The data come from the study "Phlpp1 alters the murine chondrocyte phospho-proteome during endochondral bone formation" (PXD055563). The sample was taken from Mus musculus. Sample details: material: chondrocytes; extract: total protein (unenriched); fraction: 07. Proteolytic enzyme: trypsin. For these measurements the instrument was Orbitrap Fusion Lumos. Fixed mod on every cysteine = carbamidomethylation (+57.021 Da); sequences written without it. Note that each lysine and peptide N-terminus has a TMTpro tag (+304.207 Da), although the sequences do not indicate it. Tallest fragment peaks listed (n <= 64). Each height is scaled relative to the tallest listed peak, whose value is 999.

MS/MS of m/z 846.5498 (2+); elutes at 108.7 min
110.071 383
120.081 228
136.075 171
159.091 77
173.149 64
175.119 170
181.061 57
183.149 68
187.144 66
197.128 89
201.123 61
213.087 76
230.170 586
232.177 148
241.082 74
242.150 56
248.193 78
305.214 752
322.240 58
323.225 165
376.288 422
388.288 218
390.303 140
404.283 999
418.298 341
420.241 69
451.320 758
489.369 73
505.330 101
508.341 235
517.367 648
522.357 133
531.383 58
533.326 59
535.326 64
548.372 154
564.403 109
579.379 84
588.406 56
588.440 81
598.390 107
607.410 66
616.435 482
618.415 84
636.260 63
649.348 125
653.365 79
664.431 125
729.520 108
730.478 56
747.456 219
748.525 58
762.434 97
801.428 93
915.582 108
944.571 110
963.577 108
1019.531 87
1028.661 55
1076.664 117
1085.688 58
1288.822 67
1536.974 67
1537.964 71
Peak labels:
* 451.320 = y1
* 508.341 = y2
* 607.410 = y3
* 664.431 = y4
* 963.577 = y7
* 1076.664 = y8
* 1288.822 = y10
* 404.283 = b1
* 517.367 = b2
* 616.435 = b3
* 729.520 = b4
* 915.582 = b6
* 1028.661 = b7
* 1085.688 = b8
* 376.288 = a1
* 489.369 = a2
* 588.440 = a3
* 305.214 = intact tag
Candidates:
1. VLVIGELGVGK (confidence 0.99)
Calculated monoisotopic mass: 1691.0842 Da
Mass error: +0.5 ppm
Share of listed intensity explained: 49%
Bonds covered: 9 of 10
Source protein: Ras-related protein Rab-32 (Rab32, Q9CZE3)
Location: 26-36
Order taken from the database: G5-E6